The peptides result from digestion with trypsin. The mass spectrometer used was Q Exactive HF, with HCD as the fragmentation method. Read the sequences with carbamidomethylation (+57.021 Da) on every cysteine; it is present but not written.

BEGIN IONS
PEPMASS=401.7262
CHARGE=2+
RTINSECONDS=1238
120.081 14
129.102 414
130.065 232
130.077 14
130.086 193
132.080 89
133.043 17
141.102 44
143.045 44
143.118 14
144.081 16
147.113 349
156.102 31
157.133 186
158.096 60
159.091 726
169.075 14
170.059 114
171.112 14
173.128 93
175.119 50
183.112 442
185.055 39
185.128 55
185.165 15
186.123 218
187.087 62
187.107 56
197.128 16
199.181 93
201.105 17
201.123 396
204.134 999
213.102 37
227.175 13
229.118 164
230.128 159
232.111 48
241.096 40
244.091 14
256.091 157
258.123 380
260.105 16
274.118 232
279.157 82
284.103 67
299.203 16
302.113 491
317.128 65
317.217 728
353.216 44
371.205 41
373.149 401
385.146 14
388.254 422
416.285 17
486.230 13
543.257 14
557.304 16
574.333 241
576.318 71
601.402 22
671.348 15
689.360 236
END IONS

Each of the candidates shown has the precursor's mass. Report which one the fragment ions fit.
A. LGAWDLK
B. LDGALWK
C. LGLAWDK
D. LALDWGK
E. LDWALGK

E. Tally of matched b and y ions: 4 for A, 4 for B, 3 for C, 4 for D and 8 for E.

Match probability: 99%
Explained peaks: y1-H2O (129.102); y1-NH3 (130.086); int(LG-CO) (143.118); y1 (147.113); int(AL-CO) (157.133); imm(W) (159.091); int(LG) (171.112); int(AL) (185.128); y2-H2O (186.123); y2-NH3 (187.107); a2 (201.123); y2 (204.134); b2 (229.118); int(WA-CO) (230.128); int(WA) (258.123); int(DW-CO) (274.118); y5-NH3++ (279.157); int(DW) (302.113); y3 (317.217); int(WAL) (371.205); int(DWA) (373.149); y4 (388.254); b4 (486.230); y5-NH3 (557.304); y5 (574.333); y6-H2O (671.348); y6 (689.360)